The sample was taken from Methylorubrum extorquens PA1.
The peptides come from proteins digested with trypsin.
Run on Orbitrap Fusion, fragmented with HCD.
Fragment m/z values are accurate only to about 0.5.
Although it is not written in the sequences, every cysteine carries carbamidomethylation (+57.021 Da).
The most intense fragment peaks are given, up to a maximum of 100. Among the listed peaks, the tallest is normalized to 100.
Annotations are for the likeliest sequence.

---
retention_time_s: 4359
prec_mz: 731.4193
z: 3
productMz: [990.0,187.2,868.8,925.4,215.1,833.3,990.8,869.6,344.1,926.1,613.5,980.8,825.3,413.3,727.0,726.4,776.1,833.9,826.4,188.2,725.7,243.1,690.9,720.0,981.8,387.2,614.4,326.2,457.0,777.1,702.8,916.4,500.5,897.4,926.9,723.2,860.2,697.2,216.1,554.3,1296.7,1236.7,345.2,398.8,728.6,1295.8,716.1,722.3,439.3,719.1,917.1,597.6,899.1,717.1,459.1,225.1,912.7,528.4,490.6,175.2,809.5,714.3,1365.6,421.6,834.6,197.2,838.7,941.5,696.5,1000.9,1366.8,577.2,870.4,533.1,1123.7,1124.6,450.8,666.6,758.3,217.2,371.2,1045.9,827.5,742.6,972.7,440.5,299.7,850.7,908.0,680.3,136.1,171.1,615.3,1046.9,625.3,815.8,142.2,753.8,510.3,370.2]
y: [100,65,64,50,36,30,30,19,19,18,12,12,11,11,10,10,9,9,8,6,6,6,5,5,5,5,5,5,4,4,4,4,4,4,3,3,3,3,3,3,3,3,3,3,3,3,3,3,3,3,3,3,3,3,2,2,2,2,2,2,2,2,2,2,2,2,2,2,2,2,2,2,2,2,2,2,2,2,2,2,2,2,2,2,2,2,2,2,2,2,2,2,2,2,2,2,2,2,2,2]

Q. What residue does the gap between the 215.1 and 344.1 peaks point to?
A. Here the gap is 129.0, a match for glutamate (E) with its residue mass of 129.0.

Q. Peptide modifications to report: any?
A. No, nothing to report.

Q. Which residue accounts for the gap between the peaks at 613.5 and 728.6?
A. The residue matching the gap of 115.1 is aspartate (D), residue mass 115.0.

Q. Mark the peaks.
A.
m/z 990.0: y19++
m/z 187.2: a2
m/z 868.8: y17++
m/z 925.4: y18++
m/z 215.1: b2
m/z 833.3: y16++
m/z 344.1: b3
m/z 613.5: y5
m/z 980.8: y19-H2O++ or y19-NH3++
m/z 825.3: y7
m/z 413.3: y7++
m/z 726.4: y14++
m/z 776.1: y15++
m/z 387.2: y3
m/z 614.4: y5 isotope
m/z 326.2: b3-H2O
m/z 897.4: b8
m/z 728.6: y6
m/z 1295.8: y13
m/z 439.3: b4-H2O
m/z 528.4: b5
m/z 175.2: y1
m/z 197.2: b2-H2O

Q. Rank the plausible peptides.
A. TLELANVRPAAGSSPDLLIVR
Confidence: confident, 99%

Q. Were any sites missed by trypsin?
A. None were missed.